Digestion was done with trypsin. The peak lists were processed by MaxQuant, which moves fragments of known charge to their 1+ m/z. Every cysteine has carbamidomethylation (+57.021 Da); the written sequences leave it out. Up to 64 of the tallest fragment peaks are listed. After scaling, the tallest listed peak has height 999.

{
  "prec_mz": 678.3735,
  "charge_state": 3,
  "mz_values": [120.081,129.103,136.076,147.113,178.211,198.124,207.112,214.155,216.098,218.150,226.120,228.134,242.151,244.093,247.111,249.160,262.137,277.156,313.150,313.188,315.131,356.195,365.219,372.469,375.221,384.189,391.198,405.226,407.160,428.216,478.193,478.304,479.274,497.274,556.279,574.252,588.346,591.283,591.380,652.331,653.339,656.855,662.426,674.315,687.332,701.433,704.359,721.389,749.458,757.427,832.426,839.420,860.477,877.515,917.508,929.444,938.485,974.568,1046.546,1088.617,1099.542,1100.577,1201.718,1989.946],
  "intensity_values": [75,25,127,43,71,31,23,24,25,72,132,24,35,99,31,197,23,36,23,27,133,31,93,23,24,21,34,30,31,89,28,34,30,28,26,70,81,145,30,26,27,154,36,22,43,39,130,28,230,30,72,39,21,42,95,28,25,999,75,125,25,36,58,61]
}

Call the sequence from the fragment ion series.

With a charge of 3+, the precursor at m/z 678.3735 amounts to 2032.099 Da as a neutral molecule.

The y ions, taken from the C-terminus, build up from water plus a proton (19.018):
y1 147.113: +128.095 = K
y2 218.150: +71.037 = A
y3 365.219: +147.069 = F
y4 478.304: +113.085 = L/I
y5 591.380: +113.076 = L/I
y6 662.426: +71.046 = A
y7 749.458: +87.032 = S
y8 877.515: +128.057 = Q
y9 974.568: +97.053 = P
y10 1088.617: +114.049 = N
Gap between the last y ion and the whole peptide (MH+): 944.49 = a gap, not read here

The b ladder begins at 1.007 (a proton) and is read from the N-terminus:
b2 277.156: +276.149 = a gap consistent with L/I + Y
b3 391.198: +114.042 = N
b5 591.283: +200.085 = a gap consistent with A + E
b6 704.359: +113.076 = L/I
b7 832.426: +128.067 = Q

b 832.426 plus y 1088.617 differs from the neutral mass plus two protons by 113.07 = L/I

That gives [gap 276.149]N[gap 200.085]LQLNPQSALLFAK; these steps do not settle the rest. I and L are not distinguished.

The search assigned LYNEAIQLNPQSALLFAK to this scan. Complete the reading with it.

LY accounts for the 276.149 gap (calc. 276.147).
EA accounts for the 200.085 gap (calc. 200.080).
Total: 2032.099 Da calculated, 2032.099 Da from the precursor.

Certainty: 99%
Peaks accounted for:
120.081	Imm-F
129.103	y1-H2O
136.076	Imm-Y
147.113	y1
198.124	PQ-CO internal
214.155	IQ-CO internal
216.098	QS internal
218.150	y2
226.120	PQ internal
228.134	LN internal
242.151	IQ internal
244.093	NE internal
249.160	a2
277.156	b2
313.150	PQS internal
313.188	AIQ internal
315.131	NEA internal
356.195	QLN internal
365.219	y3
384.189	PQSA internal
391.198	b3
407.160	YNE internal
428.216	NEAI internal
478.193	YNEA internal
478.304	y4
479.274	y9-NH3(2+)
497.274	PQSAL internal
574.252	b5-NH3
591.283	b5
591.380	y5
662.426	y6
687.332	b6-NH3
704.359	b6
749.458	y7
832.426	b7
877.515	y8
974.568	y9
1088.617	y10